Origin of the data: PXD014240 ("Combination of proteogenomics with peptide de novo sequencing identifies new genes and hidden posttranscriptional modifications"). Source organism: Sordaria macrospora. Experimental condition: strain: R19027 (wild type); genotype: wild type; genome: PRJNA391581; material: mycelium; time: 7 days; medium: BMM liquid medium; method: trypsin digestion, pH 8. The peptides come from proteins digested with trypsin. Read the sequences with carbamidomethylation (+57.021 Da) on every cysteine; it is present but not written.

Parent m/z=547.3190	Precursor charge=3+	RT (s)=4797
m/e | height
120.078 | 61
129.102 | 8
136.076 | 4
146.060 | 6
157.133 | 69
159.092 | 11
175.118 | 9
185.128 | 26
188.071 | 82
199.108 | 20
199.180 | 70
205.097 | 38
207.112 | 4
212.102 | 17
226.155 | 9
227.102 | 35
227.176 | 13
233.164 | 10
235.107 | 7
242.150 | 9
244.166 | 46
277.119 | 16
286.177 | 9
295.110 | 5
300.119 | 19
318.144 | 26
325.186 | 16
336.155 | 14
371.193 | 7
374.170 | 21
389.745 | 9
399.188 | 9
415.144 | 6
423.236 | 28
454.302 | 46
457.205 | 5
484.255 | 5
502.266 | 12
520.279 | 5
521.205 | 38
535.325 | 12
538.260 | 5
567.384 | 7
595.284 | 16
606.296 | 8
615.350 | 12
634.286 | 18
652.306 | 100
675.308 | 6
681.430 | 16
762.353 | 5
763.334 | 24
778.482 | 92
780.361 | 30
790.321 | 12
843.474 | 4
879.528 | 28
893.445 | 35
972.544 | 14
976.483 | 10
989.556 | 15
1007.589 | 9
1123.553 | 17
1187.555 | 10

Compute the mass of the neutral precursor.
1638.935 Da, where the mass equals 3 times (m/z − 1.00728).

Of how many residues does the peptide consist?
Its length is 15 residues.

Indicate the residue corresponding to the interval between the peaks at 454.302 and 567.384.
gap=113.082; residue=leucine or isoleucine (L/I); residue mass=113.084

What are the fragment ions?
  129.102 y1-H2O
  157.133 a2
  185.128 b2
  226.155 y2-H2O
  244.166 y2
  286.177 b3
  318.144 internal TSF-H2O
  325.186 internal PNL
  336.155 internal TSF
  389.745 y7^2
  454.302 y4
  502.266 b5-H2O
  520.279 b5
  535.325 internal PNLPL
  567.384 y5
  615.350 b6-H2O
  681.430 y6
  778.482 y7
  879.528 y8
  1007.589 y9

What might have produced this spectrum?
ALTSFIQTPNLPLPK
Probability: 0.99
Close rivals: none
Probable second peptide in the scan: IIPEFM[Oxidation]LQGGDFTR/3 at m/z 547.28, with y1 175.118, b2 227.176, y3 423.236, y4 538.260, y5 595.284, y6 652.306, y7 780.361, y8 893.445, y10 1187.555